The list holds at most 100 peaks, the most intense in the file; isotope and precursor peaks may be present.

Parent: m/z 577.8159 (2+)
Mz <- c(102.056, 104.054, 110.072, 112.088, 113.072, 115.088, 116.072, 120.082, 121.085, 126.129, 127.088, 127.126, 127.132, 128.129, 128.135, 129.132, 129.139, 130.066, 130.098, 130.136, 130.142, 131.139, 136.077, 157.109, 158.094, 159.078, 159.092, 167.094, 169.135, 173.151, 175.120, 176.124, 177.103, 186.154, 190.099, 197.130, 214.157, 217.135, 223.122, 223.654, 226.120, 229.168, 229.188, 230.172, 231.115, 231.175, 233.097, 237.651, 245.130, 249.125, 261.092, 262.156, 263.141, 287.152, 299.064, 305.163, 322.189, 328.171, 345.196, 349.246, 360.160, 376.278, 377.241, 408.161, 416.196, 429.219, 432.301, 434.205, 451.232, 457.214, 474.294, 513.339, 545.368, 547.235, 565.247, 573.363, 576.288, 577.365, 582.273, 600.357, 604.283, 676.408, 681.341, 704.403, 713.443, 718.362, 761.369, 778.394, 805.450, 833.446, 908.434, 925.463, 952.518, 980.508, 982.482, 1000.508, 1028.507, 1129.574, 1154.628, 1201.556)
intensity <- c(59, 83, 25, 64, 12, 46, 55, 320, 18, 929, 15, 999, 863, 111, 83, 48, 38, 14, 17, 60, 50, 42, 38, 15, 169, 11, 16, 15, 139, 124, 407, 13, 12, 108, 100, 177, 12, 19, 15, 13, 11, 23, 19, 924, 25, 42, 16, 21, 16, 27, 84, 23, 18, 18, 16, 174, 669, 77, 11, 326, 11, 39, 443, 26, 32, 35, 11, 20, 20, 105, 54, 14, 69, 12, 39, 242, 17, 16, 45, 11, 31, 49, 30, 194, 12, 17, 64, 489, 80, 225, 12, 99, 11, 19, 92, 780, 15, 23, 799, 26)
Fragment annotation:
imm(E) 102.056
imm(M) 104.054
imm(R-NH3) 112.088
imm(F) 120.082
imm(F) iso1 121.085
reporter ion 126.129
reporter ion 127.126
reporter ion 127.132
reporter ion 128.129
reporter ion 128.135
reporter ion 129.132
reporter ion 129.139
reporter ion 130.136
reporter ion 130.142
reporter ion 131.139
y1-H2O 157.109
y1-NH3 158.094
internal PV-CO 169.135
y1 175.120
y1 iso1 176.124
internal PV 197.130
whole tag 230.172
whole tag iso1 231.175
internal ME-CO 233.097
internal ME 261.092
y2-NH3 305.163
y2 322.189
internal PVM 328.171
a1 349.246
internal VME 360.160
b1 377.241
internal MEF 408.161
y3-NH3 434.205
y3 451.232
internal PVME 457.214
b2 474.294
a3 545.368
y4-NH3 565.247
b3 573.363
y4 582.273
internal PVMEF 604.283
a4 676.408
y5 681.341
b4 704.403
y6-NH3 761.369
y6 778.394
a5 805.450
b5 833.446
a6 952.518
b6 980.508
prec 1154.628
Proposed sequence: [TMT6plex]-FPVMEFR
Certainty: 99%
PTMs: a TMT 6/10/11-plex tag on the N-terminus; Error: +1.3 ppm; Share of listed intensity explained: 82%; Bonds covered: 6 of 6; Protein match: Aspartate--tRNA(Asp/Asn) ligase (aspS, Q0KEG8); Residues: 272-278; Species: Cupriavidus necator

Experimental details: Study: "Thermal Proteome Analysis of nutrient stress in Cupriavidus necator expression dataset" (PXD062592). Sample source (organism): Cupriavidus necator H16. Sample details: strain: H16; material: cells. Digestion enzyme: trypsin. MS/MS acquired on Q Exactive. Where isotope peaks gave a fragment's charge, it was converted to its singly charged m/z.